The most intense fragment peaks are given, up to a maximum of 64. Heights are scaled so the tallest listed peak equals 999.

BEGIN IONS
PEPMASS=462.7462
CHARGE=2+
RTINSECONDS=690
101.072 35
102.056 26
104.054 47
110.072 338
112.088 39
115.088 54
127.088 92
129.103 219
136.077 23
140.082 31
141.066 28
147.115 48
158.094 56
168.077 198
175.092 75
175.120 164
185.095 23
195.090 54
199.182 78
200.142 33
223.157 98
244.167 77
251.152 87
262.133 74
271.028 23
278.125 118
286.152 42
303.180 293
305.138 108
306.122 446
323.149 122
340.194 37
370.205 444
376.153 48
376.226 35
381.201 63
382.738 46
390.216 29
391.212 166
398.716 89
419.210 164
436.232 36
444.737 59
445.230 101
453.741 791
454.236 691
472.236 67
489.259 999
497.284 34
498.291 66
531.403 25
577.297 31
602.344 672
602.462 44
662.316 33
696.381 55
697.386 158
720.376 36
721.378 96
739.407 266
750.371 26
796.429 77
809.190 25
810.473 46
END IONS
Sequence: QGHLWGAR
Posterior probability: 0.99
Modified residues: none
Precursor error: +5.7 ppm
Matched intensity: 74%
Bonds covered: 6 of 7
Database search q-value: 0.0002
Stretches of unproven order: G6-A7
What each peak is: 101.072 a1, 110.072 H immonium, 112.088 R-NH3 immonium, 158.094 a2, 168.077 b2-H2O, 175.120 y1, 195.090 int. GH, 223.157 int. HL-CO, 251.152 int. HL, 286.152 y3-NH3, 303.180 y3, 305.138 b3-H2O, 306.122 b3-NH3, 323.149 b3, 370.205 y6++, 398.716 y7++, 419.210 b4-NH3, 436.232 b4, 453.741 prec-H2O++, 454.236 prec-NH3++, 472.236 y4-NH3, 489.259 y4, 602.344 y5, 739.407 y6, 750.371 b7, 796.429 y7

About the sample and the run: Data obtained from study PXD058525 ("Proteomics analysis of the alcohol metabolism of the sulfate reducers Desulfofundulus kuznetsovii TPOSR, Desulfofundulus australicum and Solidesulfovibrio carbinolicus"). Sample conditions: material: cells; genotype: wild type; treatment: electron donor: ethanol; dose: 20 mM; medium: sulfate basal medium with cobalt and vitamin B12; time: mid-exponential phase. Digestion enzyme: trypsin. Acquisition details: instrument Orbitrap Exploris 480, fragmentation HCD.